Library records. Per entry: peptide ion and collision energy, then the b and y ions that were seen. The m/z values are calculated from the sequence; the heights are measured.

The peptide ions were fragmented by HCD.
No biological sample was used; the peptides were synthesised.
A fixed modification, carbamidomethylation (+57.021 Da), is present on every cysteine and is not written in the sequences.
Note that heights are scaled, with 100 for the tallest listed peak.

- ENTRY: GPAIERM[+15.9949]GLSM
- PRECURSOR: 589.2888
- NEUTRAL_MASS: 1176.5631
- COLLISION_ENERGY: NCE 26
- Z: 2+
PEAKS
150.058:24 "y1"
155.081:34 "b2"
226.119:63 "b3"
237.090:100 "y2"
339.203:24 "b4"
350.174:3 "y3"
386.195:2 "b7++"
407.196:2 "y4"
414.705:10 "b8++"
468.245:8 "b5"
471.247:32 "b9++"
476.733:5 "y8++"
512.252:3 "y9++"
514.763:58 "b10++"
554.231:6 "y5"
560.778:23 "y10++"
624.346:12 "b6"
710.332:31 "y6"
771.382:8 "b7"
828.403:17 "b8"
839.375:100 "y7"
941.487:95 "b9"
952.459:55 "y8"
1023.496:42 "y9"
1028.519:17 "b10"
$$$$

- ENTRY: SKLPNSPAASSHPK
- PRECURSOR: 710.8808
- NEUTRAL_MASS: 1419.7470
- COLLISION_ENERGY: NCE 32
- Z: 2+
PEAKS
216.134:39 "b2"
244.166:21 "y2"
329.218:39 "b3"
546.775:37 "y11++"
603.317:14 "y12++"
794.416:23 "y8"
795.436:9 "b8"
881.448:11 "y9"
995.490:12 "y10"
1092.543:100 "y11"
1177.596:7 "b12"
1205.627:8 "y12"
$$$$

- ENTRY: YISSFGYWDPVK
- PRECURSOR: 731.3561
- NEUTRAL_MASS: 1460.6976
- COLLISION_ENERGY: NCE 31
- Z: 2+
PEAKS
147.113:10 "y1"
246.181:3 "y2"
277.155:38 "b2"
343.234:74 "y3"
364.187:8 "b3"
404.205:1 "y6++"
451.219:1 "b4"
458.261:20 "y4"
506.250:1 "y8++"
598.287:1 "b5"
644.340:16 "y5"
655.309:1 "b6"
807.404:9 "y6"
818.372:1 "b7"
864.425:41 "y7"
1004.451:1 "b8"
1011.493:20 "y8"
1098.526:18 "y9"
1119.478:1 "b9"
1185.557:100 "y10"
1298.642:4 "y11"
$$$$

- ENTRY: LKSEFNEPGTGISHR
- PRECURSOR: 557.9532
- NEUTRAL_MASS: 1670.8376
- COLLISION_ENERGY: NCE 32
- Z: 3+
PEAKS
175.119:17 "y1"
200.109:2 "y3++"
242.186:17 "b2"
285.161:4 "y5++"
312.178:7 "y2"
335.685:9 "y6++"
360.190:3 "b6++"
399.210:40 "y3"
412.722:64 "y8++"
512.294:15 "y4"
534.265:2 "y10++"
569.315:62 "y5"
605.329:8 "b5"
607.799:3 "y11++"
670.363:23 "y6"
672.321:2 "y12++"
715.837:12 "y13++"
719.372:13 "b6"
727.385:50 "y7"
779.884:3 "y14++"
824.437:100 "y8"
848.415:24 "b7"
953.480:3 "y9"
1002.489:4 "b9"
1160.558:2 "b11"
$$$$

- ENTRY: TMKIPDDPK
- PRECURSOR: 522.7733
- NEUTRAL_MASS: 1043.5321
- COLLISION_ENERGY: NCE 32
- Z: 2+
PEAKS
147.113:32 "y1"
233.095:4 "b2"
244.166:100 "y2"
359.193:2 "y3"
361.190:11 "b3"
406.729:2 "y7++"
474.274:37 "b4"
571.272:31 "y5"
684.356:14 "y6"
801.381:15 "b7"
812.451:13 "y7"
898.434:3 "b8"
$$$$

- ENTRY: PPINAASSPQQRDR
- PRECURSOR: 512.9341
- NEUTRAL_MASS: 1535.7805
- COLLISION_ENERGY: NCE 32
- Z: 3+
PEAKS
175.119:15 "y1"
487.244:6 "y8++"
522.763:13 "y9++"
558.281:23 "y10++"
615.303:91 "y11++"
651.346:7 "b7"
671.845:41 "y12++"
681.842:9 "b13++"
720.371:100 "y13++"
$$$$